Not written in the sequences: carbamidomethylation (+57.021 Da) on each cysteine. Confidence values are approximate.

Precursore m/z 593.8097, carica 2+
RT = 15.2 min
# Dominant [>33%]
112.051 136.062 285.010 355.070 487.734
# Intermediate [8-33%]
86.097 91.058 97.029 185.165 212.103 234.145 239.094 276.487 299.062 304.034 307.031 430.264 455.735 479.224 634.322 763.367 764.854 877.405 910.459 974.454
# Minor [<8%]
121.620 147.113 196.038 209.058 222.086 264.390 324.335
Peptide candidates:
- IVPNEGM(ox)PVSK [confident]
PTMs: oxidation on M7 | Calculated mass: 1185.6064 Da | Matched intensity: 33% | Cleavages seen: 7 of 10 | Source protein: Heat shock protein 40, putative (TGME49_265310, A0A125YIC6) | Species: Toxoplasma gondii | Precursor neutral mass: 1185.605 Da | Stretches of unproven order: I1-V2, G6-M7, P8-V9
Assigned peaks:
86.097: imm(L/I)
147.113: y1
185.165: a2
234.145: y2
430.264: y4
455.735: y9-CH4SO(2+)
479.224: y9-NH3(2+)
487.734: y9(2+)
634.322: y6
763.367: y7
877.405: y8
910.459: y9-CH4SO
974.454: y9

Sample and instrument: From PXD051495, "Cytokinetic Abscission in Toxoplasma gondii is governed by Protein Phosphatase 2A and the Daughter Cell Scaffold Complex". Organism: Toxoplasma gondii. Digested with trypsin. The instrument was Q Exactive HF.